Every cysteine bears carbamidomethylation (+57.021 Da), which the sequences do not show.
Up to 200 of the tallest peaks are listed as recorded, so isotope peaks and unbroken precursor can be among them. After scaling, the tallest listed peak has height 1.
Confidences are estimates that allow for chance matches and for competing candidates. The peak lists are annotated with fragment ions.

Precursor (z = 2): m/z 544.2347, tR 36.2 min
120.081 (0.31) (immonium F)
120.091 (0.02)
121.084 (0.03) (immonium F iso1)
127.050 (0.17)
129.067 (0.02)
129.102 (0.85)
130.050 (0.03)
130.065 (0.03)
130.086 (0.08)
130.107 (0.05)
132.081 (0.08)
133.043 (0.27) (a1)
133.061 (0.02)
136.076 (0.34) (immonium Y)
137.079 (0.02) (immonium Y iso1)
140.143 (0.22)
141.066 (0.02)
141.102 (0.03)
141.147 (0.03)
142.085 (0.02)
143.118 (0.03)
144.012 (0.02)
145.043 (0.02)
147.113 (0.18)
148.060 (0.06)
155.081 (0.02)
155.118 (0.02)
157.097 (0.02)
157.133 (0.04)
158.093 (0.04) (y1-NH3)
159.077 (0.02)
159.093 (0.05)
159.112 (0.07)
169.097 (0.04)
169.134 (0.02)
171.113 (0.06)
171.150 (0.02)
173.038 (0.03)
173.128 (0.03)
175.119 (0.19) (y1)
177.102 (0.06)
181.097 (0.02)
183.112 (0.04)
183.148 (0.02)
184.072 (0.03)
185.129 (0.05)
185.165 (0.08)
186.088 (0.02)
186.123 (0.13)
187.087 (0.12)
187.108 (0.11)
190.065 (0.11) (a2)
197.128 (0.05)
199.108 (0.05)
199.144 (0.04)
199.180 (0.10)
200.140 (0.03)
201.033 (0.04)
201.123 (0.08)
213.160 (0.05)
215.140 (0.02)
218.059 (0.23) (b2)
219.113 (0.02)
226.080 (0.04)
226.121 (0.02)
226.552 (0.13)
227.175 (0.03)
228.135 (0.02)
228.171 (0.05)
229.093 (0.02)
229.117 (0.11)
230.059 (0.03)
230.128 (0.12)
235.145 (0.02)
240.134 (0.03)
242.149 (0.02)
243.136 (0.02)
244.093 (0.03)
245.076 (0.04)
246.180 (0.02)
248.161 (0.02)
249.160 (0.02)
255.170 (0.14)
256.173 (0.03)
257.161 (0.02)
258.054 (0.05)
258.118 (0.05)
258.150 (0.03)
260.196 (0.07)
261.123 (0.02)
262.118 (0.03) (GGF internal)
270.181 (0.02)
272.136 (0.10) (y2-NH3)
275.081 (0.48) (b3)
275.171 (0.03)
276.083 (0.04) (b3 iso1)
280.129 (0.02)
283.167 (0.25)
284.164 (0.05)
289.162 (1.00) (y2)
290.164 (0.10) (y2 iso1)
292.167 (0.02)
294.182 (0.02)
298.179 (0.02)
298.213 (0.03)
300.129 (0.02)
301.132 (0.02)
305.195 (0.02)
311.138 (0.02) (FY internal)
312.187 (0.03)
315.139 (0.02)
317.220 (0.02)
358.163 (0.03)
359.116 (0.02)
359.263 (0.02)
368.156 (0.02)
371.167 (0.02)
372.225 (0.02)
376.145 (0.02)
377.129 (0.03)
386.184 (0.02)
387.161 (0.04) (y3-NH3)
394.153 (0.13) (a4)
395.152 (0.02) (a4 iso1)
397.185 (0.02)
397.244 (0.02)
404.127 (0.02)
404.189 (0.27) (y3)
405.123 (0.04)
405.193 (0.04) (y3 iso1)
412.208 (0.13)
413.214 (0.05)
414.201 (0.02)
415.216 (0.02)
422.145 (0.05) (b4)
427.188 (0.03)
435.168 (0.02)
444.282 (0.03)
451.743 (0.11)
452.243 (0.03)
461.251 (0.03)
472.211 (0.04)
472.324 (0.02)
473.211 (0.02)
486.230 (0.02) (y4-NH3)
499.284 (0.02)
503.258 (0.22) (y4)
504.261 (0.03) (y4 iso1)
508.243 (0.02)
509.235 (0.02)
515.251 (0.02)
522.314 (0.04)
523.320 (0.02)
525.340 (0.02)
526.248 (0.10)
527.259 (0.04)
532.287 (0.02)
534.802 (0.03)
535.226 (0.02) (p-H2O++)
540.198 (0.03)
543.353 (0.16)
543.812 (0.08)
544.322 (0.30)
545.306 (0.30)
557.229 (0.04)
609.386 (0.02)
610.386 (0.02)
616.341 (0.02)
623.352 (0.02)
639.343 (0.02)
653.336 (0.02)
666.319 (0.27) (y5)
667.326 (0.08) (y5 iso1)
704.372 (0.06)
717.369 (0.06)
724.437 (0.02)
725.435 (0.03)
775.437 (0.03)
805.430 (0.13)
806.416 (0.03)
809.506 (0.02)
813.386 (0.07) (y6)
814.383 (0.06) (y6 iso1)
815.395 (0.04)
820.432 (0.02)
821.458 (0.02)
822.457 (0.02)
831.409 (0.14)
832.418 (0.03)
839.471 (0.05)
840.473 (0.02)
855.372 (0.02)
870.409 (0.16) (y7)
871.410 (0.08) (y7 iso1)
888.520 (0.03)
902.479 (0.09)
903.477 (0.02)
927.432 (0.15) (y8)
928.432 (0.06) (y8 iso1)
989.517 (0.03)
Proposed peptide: CGGFYVN[Deamidated]NR (prob. 99%)
PTMs: deamidation on N7
Formula: C46H66N14O15S
Error: -0.4 ppm
Matched intensity: 38%
Source protein: Small ribosomal subunit protein uS2 (rpsB, H9UEI6)
Protein positions: 87-95
Species: Fervidobacterium pennivorans
Precursor neutral mass: 1086.455 Da
Order not shown by the fragments: none

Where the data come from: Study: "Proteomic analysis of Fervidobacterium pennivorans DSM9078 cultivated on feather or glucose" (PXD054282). The material is from Fervidobacterium pennivorans DSM 9078. Conditions of this sample: strain: DSM 9078; genome: CP003260. The sample was digested using trypsin. The mass spectrometer used for acquisition was Orbitrap Exploris 480.